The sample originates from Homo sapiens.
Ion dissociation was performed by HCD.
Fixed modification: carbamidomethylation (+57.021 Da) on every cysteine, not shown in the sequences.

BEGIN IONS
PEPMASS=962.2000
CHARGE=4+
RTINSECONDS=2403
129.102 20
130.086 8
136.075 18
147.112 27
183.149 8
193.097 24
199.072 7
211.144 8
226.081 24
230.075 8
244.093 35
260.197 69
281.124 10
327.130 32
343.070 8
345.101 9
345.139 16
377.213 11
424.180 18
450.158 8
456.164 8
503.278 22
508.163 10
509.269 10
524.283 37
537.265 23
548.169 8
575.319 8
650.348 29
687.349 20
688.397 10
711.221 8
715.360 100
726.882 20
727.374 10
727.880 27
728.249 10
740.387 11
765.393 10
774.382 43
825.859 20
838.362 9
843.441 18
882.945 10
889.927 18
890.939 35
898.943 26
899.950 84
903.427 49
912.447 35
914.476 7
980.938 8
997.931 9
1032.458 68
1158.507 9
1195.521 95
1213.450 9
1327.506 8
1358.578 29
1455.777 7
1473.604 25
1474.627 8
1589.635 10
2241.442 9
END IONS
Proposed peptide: MYDLPKKEDALLYQSKGYNDDYYEESYFTTR (0.90)
PTMs: none
Formula: C174H249N39O58S
Theoretical neutral mass: 3844.7454 Da
Mass error: +6.6 ppm
Share of listed intensity explained: 39%
Bond coverage: 10 of 30
From protein: Emerin (EMD, P50402)
Location: 73-103
Neutral mass: 3844.771 Da
Fragment annotation:
ion	m/z
Y immonium	136.075
int. NDD	345.101
y3+	377.213
int. GYND	450.158
int. YNDD	508.163
y4+	524.283
y5+	687.349
b18+++	715.360
y6+	774.382
b15-NH3++	889.927
y7+	903.427
y8+	1032.458
y9+	1195.521
y10+	1358.578
y11+	1473.604